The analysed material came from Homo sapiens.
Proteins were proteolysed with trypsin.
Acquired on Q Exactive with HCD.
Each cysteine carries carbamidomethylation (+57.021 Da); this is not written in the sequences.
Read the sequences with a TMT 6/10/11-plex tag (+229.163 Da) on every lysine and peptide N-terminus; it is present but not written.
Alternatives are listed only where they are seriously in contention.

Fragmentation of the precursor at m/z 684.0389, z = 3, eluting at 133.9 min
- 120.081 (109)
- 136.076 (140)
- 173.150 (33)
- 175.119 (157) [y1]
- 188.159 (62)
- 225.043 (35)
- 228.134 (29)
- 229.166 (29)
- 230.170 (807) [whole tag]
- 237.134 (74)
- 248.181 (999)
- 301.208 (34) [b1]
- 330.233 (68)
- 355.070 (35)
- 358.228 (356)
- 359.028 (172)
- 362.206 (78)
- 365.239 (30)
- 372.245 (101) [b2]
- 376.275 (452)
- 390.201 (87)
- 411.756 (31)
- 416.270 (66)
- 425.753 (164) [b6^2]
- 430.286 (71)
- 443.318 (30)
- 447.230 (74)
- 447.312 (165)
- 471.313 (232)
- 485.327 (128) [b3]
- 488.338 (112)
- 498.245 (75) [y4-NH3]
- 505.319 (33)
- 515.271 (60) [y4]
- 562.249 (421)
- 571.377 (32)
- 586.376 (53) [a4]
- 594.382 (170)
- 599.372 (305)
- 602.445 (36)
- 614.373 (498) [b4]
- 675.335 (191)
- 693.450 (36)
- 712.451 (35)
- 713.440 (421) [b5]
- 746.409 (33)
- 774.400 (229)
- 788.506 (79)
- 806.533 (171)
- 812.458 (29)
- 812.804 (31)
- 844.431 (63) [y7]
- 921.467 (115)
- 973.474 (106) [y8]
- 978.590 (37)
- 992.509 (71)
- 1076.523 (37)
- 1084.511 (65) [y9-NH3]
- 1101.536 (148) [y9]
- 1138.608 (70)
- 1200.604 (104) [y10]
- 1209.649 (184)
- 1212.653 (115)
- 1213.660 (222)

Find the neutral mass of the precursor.
The m/z less the proton mass (1.00728), all multiplied by 3, is 2049.095 Da.

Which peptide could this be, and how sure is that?
* AALEVHVQEETVGPWR, probability 0.90